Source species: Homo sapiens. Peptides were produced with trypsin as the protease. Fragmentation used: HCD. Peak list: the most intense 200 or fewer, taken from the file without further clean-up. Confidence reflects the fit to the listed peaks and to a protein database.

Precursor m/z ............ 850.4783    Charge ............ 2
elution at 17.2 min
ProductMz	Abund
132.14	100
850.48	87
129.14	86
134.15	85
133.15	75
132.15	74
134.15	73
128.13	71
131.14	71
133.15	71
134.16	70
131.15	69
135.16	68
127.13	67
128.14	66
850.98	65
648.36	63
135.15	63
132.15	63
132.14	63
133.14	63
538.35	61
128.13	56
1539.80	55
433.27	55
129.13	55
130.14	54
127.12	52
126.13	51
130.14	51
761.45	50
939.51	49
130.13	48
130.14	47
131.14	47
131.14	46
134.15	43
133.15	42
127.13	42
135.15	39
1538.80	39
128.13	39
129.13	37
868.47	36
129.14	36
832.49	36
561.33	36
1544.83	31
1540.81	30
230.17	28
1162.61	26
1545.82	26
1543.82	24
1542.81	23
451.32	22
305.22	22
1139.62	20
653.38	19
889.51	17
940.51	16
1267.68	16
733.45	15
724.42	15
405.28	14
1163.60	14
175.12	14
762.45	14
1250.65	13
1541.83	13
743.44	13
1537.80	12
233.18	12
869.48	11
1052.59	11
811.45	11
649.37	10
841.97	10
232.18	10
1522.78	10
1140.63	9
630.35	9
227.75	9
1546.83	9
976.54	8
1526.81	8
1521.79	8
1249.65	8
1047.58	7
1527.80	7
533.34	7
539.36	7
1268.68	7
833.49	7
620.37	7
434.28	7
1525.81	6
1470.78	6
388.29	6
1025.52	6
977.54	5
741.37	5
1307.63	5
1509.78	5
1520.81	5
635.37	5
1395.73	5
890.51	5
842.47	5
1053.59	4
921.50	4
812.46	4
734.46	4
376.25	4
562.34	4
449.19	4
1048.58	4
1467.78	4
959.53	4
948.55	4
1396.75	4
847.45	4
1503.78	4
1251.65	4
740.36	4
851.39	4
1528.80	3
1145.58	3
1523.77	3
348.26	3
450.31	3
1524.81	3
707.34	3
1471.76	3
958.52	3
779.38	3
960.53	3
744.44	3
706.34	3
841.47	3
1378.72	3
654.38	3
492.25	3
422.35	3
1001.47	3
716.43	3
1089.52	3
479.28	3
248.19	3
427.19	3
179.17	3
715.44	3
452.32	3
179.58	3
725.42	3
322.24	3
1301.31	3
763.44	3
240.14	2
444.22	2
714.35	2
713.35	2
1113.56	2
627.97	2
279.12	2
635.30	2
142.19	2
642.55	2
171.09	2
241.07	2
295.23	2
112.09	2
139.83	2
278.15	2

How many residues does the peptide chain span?
Peptide length = 11 residues.

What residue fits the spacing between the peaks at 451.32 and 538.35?
They sit 87.03 apart, and that matches serine (S) (residue mass 87.03).

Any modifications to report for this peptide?
Yes, record a TMTpro tag on the N-terminus and a TMTpro tag on K11.

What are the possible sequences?
#1 (tmtpro)-QQSIAGSADSK(tmtpro): 0.99

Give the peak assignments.
ion	m/z
reporter	132.14
parent²⁺	850.48
reporter	129.14
reporter	134.15
reporter	133.15
reporter	132.15
reporter	134.15
reporter	128.13
reporter	131.14
reporter	133.15
reporter	134.16
reporter	131.15
reporter	135.16
reporter	127.13
reporter	128.14
parent²⁺ 13C	850.98
b3	648.36
reporter	135.15
reporter	132.15
reporter	132.14
reporter	133.14
y2	538.35
reporter	128.13
b1	433.27
reporter	129.13
reporter	130.14
reporter	127.12
reporter	126.13
reporter	130.14
b4	761.45
y7	939.51
reporter	130.13
reporter	130.14
reporter	131.14
reporter	131.14
reporter	134.15
reporter	133.15
reporter	127.13
reporter	135.15
reporter	128.13
reporter	129.13
y6	868.47
reporter	129.14
b5	832.49
b2	561.33
b9	1162.61
y1	451.32
whole tag	305.22
y9	1139.62
y3	653.38
b6	889.51
y7 13C	940.51
y10	1267.68
a4	733.45
y4	724.42
a1	405.28
b9 13C	1163.60
b4 13C	762.45
y10-NH3	1250.65
b4-H2O	743.44
y6 13C	869.48
y8	1052.59
y5	811.45
b3 13C	649.37
parent-NH3²⁺	841.97
y9 13C	1140.63
b3-H2O	630.35
b7	976.54
b8	1047.58
a2	533.34
y2 13C	539.36
y10 13C	1268.68
b5 13C	833.49
a3	620.37
b1 13C	434.28
b7 13C	977.54
y3-H2O	635.37
b6 13C	890.51
parent-NH3²⁺ 13C	842.47
y8 13C	1053.59
y7-H2O	921.50
y5 13C	812.46
a4 13C	734.46
b2 13C	562.34
b8 13C	1048.58
a7	948.55
y10-NH3 13C	1251.65
b9-NH3	1145.58
b4-H2O 13C	744.44
parent-H2O²⁺	841.47
y3 13C	654.38
y1 13C	452.32
y4 13C	725.42

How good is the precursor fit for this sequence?
We calculate m/z 850.4772, so the error is +1.3 ppm.

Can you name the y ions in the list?
y1, y2, y3, y4, y5, y6, y7, y8, y9 and y10.

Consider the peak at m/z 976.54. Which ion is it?
The signal at m/z 976.54 corresponds to b7, namely the first 7 residues (QQSIAGS), charge 1+.